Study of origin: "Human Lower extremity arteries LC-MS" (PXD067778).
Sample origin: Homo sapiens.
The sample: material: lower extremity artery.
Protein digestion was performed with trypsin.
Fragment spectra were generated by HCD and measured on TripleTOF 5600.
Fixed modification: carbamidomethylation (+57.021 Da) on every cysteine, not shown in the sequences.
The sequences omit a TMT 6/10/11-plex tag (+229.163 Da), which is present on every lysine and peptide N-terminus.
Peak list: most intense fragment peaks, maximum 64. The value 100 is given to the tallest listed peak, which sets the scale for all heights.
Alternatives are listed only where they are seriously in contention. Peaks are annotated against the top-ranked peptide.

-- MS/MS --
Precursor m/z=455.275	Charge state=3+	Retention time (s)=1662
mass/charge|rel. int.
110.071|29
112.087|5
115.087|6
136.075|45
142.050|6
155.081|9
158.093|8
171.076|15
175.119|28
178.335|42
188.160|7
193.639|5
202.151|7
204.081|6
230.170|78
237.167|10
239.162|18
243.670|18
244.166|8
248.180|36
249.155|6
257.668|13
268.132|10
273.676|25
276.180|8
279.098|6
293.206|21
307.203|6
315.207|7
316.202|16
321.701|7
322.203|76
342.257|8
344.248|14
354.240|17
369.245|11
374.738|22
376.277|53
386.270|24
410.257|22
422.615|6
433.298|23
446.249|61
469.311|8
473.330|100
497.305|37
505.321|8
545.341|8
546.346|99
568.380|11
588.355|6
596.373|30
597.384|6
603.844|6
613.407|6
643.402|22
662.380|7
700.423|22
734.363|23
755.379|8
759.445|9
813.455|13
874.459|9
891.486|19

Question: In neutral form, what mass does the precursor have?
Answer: 1362.803 Da, from (m/z − 1.00728) × 3.

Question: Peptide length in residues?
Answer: It has 7 residues.

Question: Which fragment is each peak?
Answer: 112.087 (Imm-R-NH3), 136.075 (Imm-Y), 193.639 (b1++), 230.170 (intact tag), 237.167 (y2++), 249.155 (b2-NH3++), 257.668 (b2++), 307.203 (b3++), 376.277 (y1), 386.270 (b1), 446.249 (b5++), 473.330 (y2), 497.305 (b2-NH3), 588.355 (y3), 596.373 (b3-NH3), 613.407 (b3), 759.445 (b4-NH3), 874.459 (b5-NH3), 891.486 (b5)

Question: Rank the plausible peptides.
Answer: RQVYDPK
Confidence: 98%

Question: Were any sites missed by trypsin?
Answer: Missed cleavage count: 1; located after R1.

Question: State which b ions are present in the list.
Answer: b1, b2, b3 and b5.

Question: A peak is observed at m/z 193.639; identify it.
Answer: At m/z 193.639: b1++, corresponding to the first residue (R), charge 2+.